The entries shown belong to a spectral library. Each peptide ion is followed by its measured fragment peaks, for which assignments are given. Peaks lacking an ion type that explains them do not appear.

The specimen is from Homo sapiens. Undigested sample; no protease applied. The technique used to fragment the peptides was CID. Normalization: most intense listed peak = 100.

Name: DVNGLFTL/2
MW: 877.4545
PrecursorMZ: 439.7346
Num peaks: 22
132.102 2 y1+
187.108 10 a2+
215.103 7 b2+
233.150 10 y2+
249.124 5 internal FT
329.146 2 b3+
362.207 2 y3-H2O+
380.218 92 y3+
471.258 4 a5+
481.240 2 b5-H2O+
482.224 7 b5-NH3+
499.252 100 b5+
532.313 2 y5-H2O+
550.323 2 y5+
629.294 2 b6-NH3+
646.316 9 b6+
646.360 11 y6-H2O+
664.367 4 y6+
729.356 3 b7-H2O+
730.344 5 b7-NH3+
746.411 8 y7-NH3+
747.365 15 b7+
Reliability: 99%

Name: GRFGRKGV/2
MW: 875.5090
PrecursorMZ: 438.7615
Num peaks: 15
197.104 50 b2-NH3+
214.130 30 b2+
287.665 13 b5++
303.203 27 y3+
332.202 13 y6++
343.198 19 b6-NH3++
351.712 68 b6++
371.217 11 b7-H2O++
371.709 32 b7-NH3++
380.222 33 b7++
516.326 23 y5+
557.296 24 b5-NH3+
574.321 23 b5+
646.369 12 y6-NH3+
663.395 100 y6+
Reliability: 98%

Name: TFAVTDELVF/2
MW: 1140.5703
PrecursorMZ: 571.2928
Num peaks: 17
166.087 8 y1+
265.155 4 y2+
320.160 2 b3+
378.238 2 y3+
391.234 2 a4+
419.229 6 b4+
507.281 2 y4+
520.277 3 b5+
622.310 3 y5+
635.304 3 b6+
723.357 12 y6+
764.349 3 b7+
822.425 1 y7+
859.423 2 b8-H2O+
877.432 15 b8+
958.490 12 b9-H2O+
976.500 100 b9+
Reliability: 99%

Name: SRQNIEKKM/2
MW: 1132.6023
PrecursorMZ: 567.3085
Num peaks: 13
261.127 3 y2-NH3+
278.153 17 y2+
406.249 15 y3+
486.243 3 b4+
492.784 68 b8++
535.291 3 y4+
571.331 4 a5+
599.327 14 b5+
700.373 2 a6+
728.370 69 b6+
745.396 2 y6-NH3+
839.441 3 b7-NH3+
856.465 100 b7+
Reliability: 99%

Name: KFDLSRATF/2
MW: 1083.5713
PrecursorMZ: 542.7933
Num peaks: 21
258.160 3 b2-H2O+
259.144 4 b2-NH3+
276.171 5 b2+
374.171 5 b3-NH3+
376.187 3 internal FDL
391.198 12 b3+
451.248 4 b8-H2O++
451.741 6 b8-NH3++
460.254 14 b8++
504.283 3 b4+
533.788 3 precursor-H2O++
534.282 26 precursor-NH3++
581.305 33 y5+
694.389 44 y6+
747.416 3 b6+
791.406 6 y7-H2O+
809.416 73 y7+
818.454 3 b7+
902.473 3 b8-NH3+
938.472 5 y8-H2O+
956.485 100 y8+
Reliability: 99%